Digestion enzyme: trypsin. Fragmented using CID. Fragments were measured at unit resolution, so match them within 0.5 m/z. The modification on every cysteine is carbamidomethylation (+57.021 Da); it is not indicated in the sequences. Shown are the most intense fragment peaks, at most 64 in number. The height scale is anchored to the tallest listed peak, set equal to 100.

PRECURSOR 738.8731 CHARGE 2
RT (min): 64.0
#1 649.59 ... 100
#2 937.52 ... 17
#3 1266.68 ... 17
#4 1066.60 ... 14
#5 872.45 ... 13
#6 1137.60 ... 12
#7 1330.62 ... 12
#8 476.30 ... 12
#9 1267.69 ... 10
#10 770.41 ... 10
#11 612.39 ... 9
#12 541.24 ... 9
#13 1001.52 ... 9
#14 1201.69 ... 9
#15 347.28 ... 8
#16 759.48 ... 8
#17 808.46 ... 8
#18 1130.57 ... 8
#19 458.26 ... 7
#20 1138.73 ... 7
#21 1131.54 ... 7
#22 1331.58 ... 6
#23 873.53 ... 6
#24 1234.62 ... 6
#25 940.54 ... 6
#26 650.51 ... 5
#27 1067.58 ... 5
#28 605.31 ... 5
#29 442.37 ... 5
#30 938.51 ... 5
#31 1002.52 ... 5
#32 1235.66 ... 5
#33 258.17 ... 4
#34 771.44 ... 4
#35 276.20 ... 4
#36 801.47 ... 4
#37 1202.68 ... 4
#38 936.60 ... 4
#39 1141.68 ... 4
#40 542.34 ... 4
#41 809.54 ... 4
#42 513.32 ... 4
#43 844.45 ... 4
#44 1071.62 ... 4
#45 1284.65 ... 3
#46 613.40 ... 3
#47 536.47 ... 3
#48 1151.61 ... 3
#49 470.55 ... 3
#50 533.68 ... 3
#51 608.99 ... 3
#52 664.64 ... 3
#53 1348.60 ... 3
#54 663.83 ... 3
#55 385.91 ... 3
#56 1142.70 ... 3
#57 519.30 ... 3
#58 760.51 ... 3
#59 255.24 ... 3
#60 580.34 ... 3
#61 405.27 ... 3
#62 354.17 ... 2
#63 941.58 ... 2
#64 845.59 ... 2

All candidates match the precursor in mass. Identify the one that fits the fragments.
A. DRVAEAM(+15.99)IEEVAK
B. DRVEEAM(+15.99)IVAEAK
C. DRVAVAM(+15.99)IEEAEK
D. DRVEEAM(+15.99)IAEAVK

(C)
Ion types: b and y; matched: 3 for A, 3 for B, 14 for C and 2 for D.

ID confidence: 0.99
Ion assignments: b8 at 872.45, b12 at 1330.62, y4 at 476.30, b6 at 612.39, b5 at 541.24, b9 at 1001.52, b11 at 1201.69, y3 at 347.28, b7 at 759.48, b10 at 1130.57, y4-H2O at 458.26, b12 isotope at 1331.58, b8 isotope at 873.53, y5 at 605.31, b4 at 442.37, b9 isotope at 1002.52, y2-H2O at 258.17, y2 at 276.20, b11 isotope at 1202.68, y8 at 936.60, b5 isotope at 542.34, a5 at 513.32, a8 at 844.45, b6 isotope at 613.40, b7 isotope at 760.51, b2-NH3 at 255.24, b3-NH3 at 354.17